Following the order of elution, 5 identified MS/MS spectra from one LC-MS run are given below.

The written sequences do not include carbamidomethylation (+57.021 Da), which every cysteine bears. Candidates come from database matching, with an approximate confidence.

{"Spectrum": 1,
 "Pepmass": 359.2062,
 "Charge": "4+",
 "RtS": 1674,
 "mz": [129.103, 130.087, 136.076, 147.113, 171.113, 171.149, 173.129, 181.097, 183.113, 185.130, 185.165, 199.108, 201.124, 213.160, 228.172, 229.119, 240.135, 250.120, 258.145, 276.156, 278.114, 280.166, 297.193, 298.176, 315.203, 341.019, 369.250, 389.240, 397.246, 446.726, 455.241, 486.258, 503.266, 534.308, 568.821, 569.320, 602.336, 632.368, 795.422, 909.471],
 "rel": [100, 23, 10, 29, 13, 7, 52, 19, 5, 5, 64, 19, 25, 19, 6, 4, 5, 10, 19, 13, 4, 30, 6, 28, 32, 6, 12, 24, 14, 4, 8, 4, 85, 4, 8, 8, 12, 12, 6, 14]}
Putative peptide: PTVVKNYKDLEK
Chance of being right: 0.99
Modified residues: none | Chemical formula: C65H108N16O20
Ion assignments: y1-H2O (129.103); b3-H2O (280.166); y1 (147.113); b3 (298.176); y3 (389.240); y1-NH3 (130.087); y2-H2O (258.145); b2 (199.108); b2-H2O (181.097); b4 (397.246); y7 (909.471); y2 (276.156); a2 (171.113); a4 (369.250); y5 (632.368); imm Y (136.076); y9^2+ isotope (569.320); y9^2+ (568.821); y7^2+ (455.241); y6 (795.422); y7-NH3^2+ (446.726); y4-H2O (486.258); int KNYK (534.308)

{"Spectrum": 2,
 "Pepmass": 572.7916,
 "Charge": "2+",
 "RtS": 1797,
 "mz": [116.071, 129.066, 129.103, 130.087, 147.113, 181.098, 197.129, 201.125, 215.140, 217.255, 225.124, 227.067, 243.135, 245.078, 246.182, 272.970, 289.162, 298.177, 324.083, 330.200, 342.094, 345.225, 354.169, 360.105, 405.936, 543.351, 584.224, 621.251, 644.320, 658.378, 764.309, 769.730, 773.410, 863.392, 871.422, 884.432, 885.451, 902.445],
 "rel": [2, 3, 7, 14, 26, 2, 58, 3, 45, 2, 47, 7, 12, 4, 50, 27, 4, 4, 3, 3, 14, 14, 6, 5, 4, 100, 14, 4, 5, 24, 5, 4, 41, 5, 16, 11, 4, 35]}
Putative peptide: ELEDDPTVVK
Chance of being right: 0.99
Modified residues: none | Chemical formula: C49H81N11O20
Ion assignments: y5 (543.351); y2 (246.182); b2-H2O (225.124); a2 (215.140); y7 (773.410); y8 (902.445); y1 (147.113); y6 (658.378); y1-NH3 (130.087); b5-H2O (584.224); int EDD-H2O (342.094); b2 (243.135); y8-H2O (884.432); y1-H2O (129.103); int ED-H2O (227.067); b3-H2O (354.169); int EDD (360.105); int ED (245.078); int PTV (298.177); int TV (201.125)

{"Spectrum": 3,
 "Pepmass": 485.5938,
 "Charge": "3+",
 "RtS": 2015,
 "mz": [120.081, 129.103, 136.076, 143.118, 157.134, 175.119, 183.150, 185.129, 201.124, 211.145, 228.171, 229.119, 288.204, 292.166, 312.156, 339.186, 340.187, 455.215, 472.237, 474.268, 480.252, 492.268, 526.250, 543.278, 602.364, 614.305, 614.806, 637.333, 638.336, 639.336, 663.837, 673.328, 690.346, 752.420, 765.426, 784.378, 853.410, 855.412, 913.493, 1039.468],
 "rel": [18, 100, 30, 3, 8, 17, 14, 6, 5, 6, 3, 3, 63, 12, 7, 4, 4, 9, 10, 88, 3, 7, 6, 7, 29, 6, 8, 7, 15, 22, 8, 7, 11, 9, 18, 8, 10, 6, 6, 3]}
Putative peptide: KVEDAFYKGELR
Chance of being right: 0.99
Modified residues: none | Chemical formula: C66H103N17O20
Ion assignments: y4 (474.268); y2 (288.204); imm Y (136.076); y5 (602.364); imm F (120.081); y6 (765.426); y1 (175.119); int YK (292.166); b6 (690.346); b4 (472.237); b7 (853.410); b4-NH3 (455.215); y11^2+ (663.837); y10^2+ isotope (614.806); b5 (543.278); y8^2+ (492.268); b5-NH3 (526.250); y10^2+ (614.305); b2-NH3 (211.145); int VE-CO (201.124); b3-NH3 (340.187); int VE (229.119); b2 (228.171)

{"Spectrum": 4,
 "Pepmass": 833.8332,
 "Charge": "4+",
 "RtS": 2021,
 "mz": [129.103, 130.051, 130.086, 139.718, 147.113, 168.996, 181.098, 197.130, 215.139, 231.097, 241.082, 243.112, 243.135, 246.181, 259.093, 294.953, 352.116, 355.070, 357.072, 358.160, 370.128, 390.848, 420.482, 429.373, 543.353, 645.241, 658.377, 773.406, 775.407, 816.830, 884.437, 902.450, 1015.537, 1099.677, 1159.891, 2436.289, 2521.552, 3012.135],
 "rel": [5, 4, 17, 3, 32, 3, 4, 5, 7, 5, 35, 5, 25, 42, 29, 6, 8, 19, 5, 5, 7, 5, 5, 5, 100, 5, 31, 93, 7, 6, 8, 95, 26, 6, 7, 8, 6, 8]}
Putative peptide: EEDSDEESHHDEM(+15.99)SEQEEELEDDPTVVK
Chance of being right: 0.90
Modified residues: oxidation on M13 | Chemical formula: C132H198N34O65S
Ion assignments: y5 (543.353); y8 (902.450); y7 (773.406); y2 (246.181); b2-H2O (241.082); y1 (147.113); y6 (658.377); b2 (259.093); y9 (1015.537); int EL (243.135); y1-NH3 (130.086); y8-H2O (884.437); y4-NH3^2+ (215.139); y1-H2O (129.103); int LED (358.160); a2 (231.097)

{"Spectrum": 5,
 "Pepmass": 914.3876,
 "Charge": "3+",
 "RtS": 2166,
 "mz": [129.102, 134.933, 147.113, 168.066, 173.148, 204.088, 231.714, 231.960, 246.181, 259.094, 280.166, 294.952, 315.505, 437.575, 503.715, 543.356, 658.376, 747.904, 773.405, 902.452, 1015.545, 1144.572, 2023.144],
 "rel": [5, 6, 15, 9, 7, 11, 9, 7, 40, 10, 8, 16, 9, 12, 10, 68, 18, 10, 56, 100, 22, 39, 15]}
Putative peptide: EESHHDEMSEQEEELEDDPTVVK
Chance of being right: 0.90
Modified residues: none | Chemical formula: C111H169N29O50S
Ion assignments: y8 (902.452); y5 (543.356); y7 (773.405); y2 (246.181); y10 (1144.572); y9 (1015.545); y6 (658.376); y1 (147.113); b2 (259.094); y1-H2O (129.102)

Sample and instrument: The specimen is from Homo sapiens. The method of fragmentation was HCD.